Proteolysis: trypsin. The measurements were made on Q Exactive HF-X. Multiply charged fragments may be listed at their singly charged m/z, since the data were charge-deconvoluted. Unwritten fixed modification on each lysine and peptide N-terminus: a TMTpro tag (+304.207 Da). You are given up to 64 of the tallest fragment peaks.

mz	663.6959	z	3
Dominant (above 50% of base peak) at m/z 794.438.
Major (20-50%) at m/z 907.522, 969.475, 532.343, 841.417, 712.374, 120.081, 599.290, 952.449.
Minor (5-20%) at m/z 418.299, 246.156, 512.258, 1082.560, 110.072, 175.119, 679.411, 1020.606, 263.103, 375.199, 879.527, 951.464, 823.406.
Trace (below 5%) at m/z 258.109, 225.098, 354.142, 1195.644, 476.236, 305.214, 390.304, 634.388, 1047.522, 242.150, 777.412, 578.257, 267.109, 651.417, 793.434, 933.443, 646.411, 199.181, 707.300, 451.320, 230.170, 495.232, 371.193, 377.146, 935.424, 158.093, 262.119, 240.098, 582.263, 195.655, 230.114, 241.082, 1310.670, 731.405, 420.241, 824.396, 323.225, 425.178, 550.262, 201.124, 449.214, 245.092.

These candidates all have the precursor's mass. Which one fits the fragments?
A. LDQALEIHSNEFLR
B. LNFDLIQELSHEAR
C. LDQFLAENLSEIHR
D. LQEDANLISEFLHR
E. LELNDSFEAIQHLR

Choose B, LNFDLIQELSHEAR.

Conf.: 99%
Peaks accounted for: immonium H (110.072) | immonium F (120.081) | y1-NH3 (158.093) | y1 (175.119) | internal LS (201.124) | internal SH (225.098) | internal QE-CO (230.114) | internal QE-H2O (240.098) | internal IQ (242.150) | y2 (246.156) | internal QE (258.109) | internal NF (262.119) | internal FD (263.103) | internal HE (267.109) | cleaved tag (305.214) | internal SHE (354.142) | internal IQE (371.193) | y3 (375.199) | internal NFD (377.146) | a1 (390.304) | b1 (418.299) | internal SHEA (425.178) | y8-H2O²⁺ (476.236) | y4-NH3 (495.232) | y4 (512.258) | b2 (532.343) | y5-NH3 (582.263) | y5 (599.290) | a3 (651.417) | b3 (679.411) | y6 (712.374) | b4-NH3 (777.412) | b4 (794.438) | y7-H2O (823.406) | y7-NH3 (824.396) | y7 (841.417) | a5 (879.527) | b5 (907.522) | y8-H2O (951.464) | y8-NH3 (952.449) | y8 (969.475) | b6 (1020.606) | y9 (1082.560) | y10 (1195.644) | y11 (1310.670)